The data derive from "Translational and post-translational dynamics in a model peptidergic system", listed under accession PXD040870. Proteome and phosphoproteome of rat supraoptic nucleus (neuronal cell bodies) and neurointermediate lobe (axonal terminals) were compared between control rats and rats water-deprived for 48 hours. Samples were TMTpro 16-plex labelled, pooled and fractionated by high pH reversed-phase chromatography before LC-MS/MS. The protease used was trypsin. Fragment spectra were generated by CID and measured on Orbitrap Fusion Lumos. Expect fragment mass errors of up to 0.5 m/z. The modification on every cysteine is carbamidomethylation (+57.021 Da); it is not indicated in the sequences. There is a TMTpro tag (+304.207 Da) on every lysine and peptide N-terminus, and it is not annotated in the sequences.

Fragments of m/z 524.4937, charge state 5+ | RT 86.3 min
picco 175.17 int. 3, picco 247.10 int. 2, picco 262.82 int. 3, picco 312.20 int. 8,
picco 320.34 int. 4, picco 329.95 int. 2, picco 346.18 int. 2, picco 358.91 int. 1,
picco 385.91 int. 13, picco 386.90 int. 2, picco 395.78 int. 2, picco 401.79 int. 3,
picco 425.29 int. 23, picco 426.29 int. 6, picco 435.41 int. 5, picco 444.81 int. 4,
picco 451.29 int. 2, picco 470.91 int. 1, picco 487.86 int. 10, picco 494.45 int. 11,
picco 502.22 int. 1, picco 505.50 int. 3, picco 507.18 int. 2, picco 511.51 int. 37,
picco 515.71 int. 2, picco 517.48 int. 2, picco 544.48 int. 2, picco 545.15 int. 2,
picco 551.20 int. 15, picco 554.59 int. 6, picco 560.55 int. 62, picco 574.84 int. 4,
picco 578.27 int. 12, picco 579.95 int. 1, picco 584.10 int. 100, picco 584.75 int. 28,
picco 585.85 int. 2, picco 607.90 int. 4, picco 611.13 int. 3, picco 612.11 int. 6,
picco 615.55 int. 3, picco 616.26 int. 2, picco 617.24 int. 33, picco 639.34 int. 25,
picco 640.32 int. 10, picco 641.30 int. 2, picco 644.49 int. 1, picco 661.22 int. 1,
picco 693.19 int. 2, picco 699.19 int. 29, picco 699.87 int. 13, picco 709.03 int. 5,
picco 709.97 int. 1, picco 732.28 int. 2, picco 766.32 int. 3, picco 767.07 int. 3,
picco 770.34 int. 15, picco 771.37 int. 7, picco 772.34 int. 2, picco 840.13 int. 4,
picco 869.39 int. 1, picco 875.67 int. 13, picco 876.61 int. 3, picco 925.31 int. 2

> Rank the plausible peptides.
KIHSQEEAFAVMDVLHR
Match confidence: very strong

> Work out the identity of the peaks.
175.17	y1
262.82	y4++
312.20	y2
320.34	y5++
385.91	y6++
425.29	y3
426.29	y3 isotope
435.41	y7++
494.45	b3++
511.51	b8+++
560.55	b9+++
584.10	b10+++
617.24	b11+++
639.34	y5
640.32	y5 isotope
699.19	b13+++
699.87	y12-H2O++
709.03	y12++
770.34	y6
771.37	y6 isotope
840.13	b9++
875.67	b10++

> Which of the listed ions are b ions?
b3, b8, b9, b10, b11 and b13.

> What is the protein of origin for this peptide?
Pyridoxal kinase (Pdxk, O35331), residues 161 to 177 (shared; other genes: 1).

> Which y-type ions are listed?
y1, y2, y3, y4, y5, y6, y7 and y12.